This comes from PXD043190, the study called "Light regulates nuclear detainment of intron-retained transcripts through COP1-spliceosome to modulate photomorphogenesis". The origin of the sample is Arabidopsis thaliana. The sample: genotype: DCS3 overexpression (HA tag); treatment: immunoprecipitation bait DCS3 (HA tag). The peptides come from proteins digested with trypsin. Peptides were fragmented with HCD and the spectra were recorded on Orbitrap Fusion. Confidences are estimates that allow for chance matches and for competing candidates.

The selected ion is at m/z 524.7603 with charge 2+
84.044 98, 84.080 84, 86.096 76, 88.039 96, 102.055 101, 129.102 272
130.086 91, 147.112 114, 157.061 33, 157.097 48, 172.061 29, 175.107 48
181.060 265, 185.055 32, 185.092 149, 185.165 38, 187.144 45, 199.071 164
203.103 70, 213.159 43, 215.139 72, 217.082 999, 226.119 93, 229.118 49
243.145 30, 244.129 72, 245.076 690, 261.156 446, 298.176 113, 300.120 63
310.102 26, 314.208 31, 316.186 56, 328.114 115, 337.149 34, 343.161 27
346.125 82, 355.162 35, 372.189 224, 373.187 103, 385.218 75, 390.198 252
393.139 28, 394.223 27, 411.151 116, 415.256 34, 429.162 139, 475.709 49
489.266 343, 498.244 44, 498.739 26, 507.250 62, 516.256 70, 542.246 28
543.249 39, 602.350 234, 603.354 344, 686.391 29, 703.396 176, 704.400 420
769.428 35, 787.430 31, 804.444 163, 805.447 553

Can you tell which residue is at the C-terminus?
Lysine (K).

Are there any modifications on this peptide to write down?
Nope.

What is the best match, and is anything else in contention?
#1 DETTLVENK (confidence 99%)

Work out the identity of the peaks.
84.044 = imm(E-H2O) | 84.080 = imm(K-NH3) | 86.096 = imm(L/I) | 88.039 = a1 | 102.055 = imm(E) | 129.102 = y1-H2O | 130.086 = y1-NH3 | 147.112 = y1 | 175.107 = internal-TT-CO | 185.092 = internal-TT-H2O | 185.165 = internal-LV-CO | 187.144 = internal-TL-CO | 203.103 = internal-TT | 213.159 = internal-LV | 215.139 = internal-TL | 217.082 = a2 | 229.118 = internal-VE | 243.145 = y2-H2O | 244.129 = y2-NH3 | 245.076 = b2 | 261.156 = y2 | 298.176 = internal-TTL-H2O | 314.208 = internal-TLV | 316.186 = internal-TTL | 328.114 = b3-H2O | 343.161 = internal-VEN | 346.125 = b3 | 372.189 = y3-H2O | 390.198 = y3 | 415.256 = internal-TTLV | 429.162 = b4-H2O | 489.266 = y4 | 542.246 = b5-H2O | 602.350 = y5 | 703.396 = y6 | 804.444 = y7

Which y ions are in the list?
y1, y2, y3, y4, y5, y6 and y7.

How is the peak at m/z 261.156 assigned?
The peak at m/z 261.156 is y2: the last 2 residues (NK), charge 1+.